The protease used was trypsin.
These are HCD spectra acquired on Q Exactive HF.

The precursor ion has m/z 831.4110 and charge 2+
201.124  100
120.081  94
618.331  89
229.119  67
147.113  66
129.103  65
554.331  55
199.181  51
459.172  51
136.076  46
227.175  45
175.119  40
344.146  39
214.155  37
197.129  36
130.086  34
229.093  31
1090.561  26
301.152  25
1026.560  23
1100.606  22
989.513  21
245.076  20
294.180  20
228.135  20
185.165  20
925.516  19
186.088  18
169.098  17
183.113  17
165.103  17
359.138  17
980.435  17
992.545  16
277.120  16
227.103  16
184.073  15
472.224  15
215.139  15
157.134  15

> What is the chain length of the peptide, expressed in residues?
15 residues.

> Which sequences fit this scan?
DLDDLTGTNVPNM[Oxidation]IK
Probability correct: 99%

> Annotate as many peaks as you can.
y_1 at 147.113, y_5 at 618.331, y_9 at 989.513, y_10 at 1090.561, b_2 at 229.119, b_3 at 344.146, b_4 at 459.172, y_1-H2O at 129.103, y_1-NH3 at 130.086, y_5-CH4SO at 554.331, y_9-CH4SO at 925.516, y_10-CH4SO at 1026.560, a_2 at 201.124, internal PNM[Oxidation] at 359.138, internal PNM[Oxidation]I at 472.224